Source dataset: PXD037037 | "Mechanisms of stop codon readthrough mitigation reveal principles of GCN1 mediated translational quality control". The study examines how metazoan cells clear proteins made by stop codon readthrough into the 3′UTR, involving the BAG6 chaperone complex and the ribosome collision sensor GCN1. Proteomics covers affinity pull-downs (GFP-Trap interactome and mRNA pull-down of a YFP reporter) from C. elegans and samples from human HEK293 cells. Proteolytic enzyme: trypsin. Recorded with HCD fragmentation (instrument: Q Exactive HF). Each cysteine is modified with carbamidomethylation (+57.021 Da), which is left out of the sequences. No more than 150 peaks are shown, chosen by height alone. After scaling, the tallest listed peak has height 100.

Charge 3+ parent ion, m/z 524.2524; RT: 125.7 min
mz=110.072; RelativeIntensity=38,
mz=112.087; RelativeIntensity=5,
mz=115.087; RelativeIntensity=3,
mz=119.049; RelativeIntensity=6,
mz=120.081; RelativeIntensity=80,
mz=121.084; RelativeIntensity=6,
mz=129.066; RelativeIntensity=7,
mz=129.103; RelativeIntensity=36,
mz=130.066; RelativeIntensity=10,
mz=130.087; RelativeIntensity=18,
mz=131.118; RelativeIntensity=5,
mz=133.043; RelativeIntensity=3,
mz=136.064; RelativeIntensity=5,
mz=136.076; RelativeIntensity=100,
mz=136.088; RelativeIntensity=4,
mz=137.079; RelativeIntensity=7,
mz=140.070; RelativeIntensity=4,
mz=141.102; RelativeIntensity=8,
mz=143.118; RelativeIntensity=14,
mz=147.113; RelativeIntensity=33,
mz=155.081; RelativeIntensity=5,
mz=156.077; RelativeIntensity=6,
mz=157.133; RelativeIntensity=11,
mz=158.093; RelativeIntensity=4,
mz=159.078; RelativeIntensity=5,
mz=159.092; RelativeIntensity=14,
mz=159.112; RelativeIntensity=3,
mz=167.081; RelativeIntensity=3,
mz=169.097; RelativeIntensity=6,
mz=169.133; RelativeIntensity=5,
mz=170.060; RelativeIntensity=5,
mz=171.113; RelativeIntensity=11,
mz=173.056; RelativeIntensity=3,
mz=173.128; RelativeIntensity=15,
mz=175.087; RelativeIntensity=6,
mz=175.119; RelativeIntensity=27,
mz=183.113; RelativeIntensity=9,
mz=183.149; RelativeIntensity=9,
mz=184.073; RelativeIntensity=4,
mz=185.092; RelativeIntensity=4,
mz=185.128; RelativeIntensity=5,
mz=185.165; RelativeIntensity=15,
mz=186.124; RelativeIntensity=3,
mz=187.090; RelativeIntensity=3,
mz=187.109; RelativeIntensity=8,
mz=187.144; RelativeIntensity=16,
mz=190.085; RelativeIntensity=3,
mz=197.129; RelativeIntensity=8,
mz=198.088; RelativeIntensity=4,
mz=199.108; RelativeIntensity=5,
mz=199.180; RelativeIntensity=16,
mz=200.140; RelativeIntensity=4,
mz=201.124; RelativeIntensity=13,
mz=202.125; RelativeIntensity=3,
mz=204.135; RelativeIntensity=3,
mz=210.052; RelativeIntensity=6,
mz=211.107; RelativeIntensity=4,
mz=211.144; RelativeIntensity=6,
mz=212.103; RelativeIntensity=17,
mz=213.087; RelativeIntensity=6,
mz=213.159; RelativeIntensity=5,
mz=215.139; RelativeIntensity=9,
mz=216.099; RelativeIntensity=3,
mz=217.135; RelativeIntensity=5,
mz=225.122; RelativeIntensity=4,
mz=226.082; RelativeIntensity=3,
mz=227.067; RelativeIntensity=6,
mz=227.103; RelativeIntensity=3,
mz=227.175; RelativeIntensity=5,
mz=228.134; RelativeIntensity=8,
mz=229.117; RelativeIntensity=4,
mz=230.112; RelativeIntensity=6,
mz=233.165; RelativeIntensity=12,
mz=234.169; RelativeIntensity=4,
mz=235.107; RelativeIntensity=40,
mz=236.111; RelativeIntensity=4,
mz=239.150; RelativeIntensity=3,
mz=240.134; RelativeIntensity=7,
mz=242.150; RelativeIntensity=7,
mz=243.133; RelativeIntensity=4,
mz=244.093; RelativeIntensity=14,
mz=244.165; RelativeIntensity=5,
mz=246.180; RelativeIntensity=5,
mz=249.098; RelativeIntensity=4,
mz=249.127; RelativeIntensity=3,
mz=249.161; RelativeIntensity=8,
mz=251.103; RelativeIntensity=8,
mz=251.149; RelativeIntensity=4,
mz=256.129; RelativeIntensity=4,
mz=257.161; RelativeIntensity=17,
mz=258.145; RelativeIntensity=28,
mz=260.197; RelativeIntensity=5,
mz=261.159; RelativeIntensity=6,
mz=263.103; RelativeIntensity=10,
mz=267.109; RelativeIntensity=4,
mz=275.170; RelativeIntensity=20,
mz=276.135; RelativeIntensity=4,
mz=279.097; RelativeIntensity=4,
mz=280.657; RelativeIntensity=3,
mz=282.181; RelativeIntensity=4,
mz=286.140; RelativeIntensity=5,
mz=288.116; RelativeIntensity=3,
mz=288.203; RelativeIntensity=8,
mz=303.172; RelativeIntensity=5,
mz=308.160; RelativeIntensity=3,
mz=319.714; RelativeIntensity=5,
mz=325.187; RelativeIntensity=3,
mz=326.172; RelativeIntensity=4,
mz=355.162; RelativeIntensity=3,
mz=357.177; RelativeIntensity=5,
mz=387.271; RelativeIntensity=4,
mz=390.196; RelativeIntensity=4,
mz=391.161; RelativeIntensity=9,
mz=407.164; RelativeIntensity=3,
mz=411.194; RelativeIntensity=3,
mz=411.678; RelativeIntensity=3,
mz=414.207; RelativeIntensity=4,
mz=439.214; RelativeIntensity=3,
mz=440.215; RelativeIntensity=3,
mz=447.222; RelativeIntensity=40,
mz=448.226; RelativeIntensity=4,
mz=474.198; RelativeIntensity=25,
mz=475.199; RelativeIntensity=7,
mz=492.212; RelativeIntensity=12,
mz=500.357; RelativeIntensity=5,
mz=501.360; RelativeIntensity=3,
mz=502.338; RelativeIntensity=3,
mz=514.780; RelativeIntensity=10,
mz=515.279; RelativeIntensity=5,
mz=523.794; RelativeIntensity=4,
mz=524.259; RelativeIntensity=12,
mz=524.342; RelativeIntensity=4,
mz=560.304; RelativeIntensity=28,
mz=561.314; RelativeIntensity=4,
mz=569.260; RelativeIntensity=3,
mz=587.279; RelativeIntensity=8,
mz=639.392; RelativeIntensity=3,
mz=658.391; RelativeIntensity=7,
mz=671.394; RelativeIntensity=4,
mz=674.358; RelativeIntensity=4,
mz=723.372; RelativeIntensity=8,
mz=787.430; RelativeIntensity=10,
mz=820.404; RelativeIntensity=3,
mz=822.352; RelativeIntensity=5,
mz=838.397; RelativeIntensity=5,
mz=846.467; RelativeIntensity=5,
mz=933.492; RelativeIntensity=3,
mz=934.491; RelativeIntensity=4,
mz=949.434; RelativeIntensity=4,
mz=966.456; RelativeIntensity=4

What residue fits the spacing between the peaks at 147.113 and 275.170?
The step is 128.057; glutamine (Q) has residue mass 128.059 and matches it.

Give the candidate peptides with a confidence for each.
DFQTIQDYLGDQK
Probability correct: 0.99

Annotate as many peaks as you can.
147.113 [y(1)] | 275.170 [y(2)] | 390.196 [y(3)] | 447.222 [y(4)] | 560.304 [y(5)] | 280.657 [y(5)^2+] | 723.372 [y(6)] | 838.397 [y(7)] | 966.456 [y(8)] | 263.103 [b(2)] | 391.161 [b(3)] | 492.212 [b(4)] | 129.103 [y(1)-H2O] | 130.087 [y(1)-NH3] | 257.161 [y(2)-H2O] | 258.145 [y(2)-NH3] | 187.090 [y(3)-NH3^2+] | 411.194 [y(7)-NH3^2+] | 949.434 [y(8)-NH3] | 474.198 [b(4)-H2O] | 587.279 [b(5)-H2O] | 235.107 [a(2)] | 143.118 [int(LG-CO)] | 171.113 [int(LG)] | 173.056 [int(GD)] | 187.144 [int(TI-CO)] | 197.129 [int(TI-H2O)] | 212.103 [int(QT-H2O)] | 215.139 [int(TI)] | 216.099 [int(QD-CO)] | 230.112 [int(QT)] | 242.150 [int(IQ)] | 244.093 [int(QD)] | 251.103 [int(DY-CO)] | 276.135 [int(FQ)] | 279.097 [int(DY)] | 286.140 [int(LGD)] | 357.177 [int(IQD)] | 120.081 [imm F] | 136.076 [imm Y] | 121.084 [imm F isotope] | 137.079 [imm Y isotope] | 236.111 [a(2) isotope] | 448.226 [y(4) isotope] | 475.199 [b(4)-H2O isotope]